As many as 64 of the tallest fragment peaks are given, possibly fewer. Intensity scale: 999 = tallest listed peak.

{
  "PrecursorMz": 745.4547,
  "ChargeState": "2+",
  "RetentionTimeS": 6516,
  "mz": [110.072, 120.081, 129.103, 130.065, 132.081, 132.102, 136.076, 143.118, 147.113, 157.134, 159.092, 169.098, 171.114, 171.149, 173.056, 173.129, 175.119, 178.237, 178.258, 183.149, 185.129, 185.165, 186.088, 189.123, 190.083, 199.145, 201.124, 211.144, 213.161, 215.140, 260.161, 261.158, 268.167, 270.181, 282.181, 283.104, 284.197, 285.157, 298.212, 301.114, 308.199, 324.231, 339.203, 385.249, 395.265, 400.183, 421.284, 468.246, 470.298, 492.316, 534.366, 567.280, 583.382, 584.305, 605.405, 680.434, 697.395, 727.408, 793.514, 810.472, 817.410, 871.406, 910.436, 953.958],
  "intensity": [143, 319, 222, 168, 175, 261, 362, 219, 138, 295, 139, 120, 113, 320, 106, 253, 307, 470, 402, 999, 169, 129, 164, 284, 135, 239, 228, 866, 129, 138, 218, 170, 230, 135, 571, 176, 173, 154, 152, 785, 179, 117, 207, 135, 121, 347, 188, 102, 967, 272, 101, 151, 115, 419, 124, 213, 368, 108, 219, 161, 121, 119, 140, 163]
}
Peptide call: DGQVLALLPLPIAGL
Estimated confidence: 99%
Bond coverage: 11 of 14
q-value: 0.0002
Protein match: Adenine deaminase (ade, Q2RL95)
Residues the ladder does not order: D1-G2, L5-A6, P11-I12
Fragment ions: 132.102 is y1, 189.123 is y2, 260.161 is y3, 470.298 is y5, 583.382 is y6, 680.434 is y7, 793.514 is y8, 173.056 is b2, 301.114 is b3, 400.183 is b4, 584.305 is b6, 697.395 is b7, 810.472 is b8, 171.114 is y2-H2O, 283.104 is b3-H2O, 567.280 is b6-NH3, 282.181 is int. PIA, 284.197 is int. VLA, 285.157 is int. GQV, 298.212 is int. LAL, 308.199 is int. PLP, 324.231 is int. LLP, 339.203 is int. PIAG, 395.265 is int. ALLP, 421.284 is int. LPLP, 492.316 is int. PLPIA

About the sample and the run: organism=Moorella thermoacetica ATCC 39073. Conditions of this sample: strain: ATCC 39073. Enzymatic digestion was performed using trypsin. Setup: Orbitrap Fusion Lumos, HCD.